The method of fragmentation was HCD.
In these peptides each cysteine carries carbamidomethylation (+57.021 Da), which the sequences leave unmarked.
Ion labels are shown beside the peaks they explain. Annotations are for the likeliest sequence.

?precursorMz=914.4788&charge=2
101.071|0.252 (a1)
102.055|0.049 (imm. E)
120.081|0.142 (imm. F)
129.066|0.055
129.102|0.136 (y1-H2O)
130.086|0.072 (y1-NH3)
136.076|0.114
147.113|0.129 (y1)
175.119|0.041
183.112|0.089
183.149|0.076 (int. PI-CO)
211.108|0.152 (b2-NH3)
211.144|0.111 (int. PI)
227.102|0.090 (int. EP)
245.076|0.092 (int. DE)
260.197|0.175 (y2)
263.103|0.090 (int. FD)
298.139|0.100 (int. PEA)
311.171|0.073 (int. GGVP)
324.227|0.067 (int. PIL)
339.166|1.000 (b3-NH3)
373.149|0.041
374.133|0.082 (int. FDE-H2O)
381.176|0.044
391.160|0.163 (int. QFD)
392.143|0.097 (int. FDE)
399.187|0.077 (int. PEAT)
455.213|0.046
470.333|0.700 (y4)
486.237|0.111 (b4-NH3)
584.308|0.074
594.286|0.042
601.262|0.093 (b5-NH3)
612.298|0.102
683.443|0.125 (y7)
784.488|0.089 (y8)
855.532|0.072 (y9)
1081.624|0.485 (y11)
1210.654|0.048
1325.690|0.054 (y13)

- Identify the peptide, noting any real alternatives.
  QVQFDEPEATGGVPILK - 0.99

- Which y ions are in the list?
  y1, y2, y4, y7, y8, y9, y11 and y13.

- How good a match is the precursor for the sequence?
  m/z (calc) = 914.4780; error = +0.9 ppm.

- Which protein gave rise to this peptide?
  Neural cell adhesion molecule 1 (NCAM1, P13591), residues 526 to 542.

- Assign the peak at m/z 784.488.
  m/z 784.488: y8, the last 8 residues (TGGVPILK), charge 1+.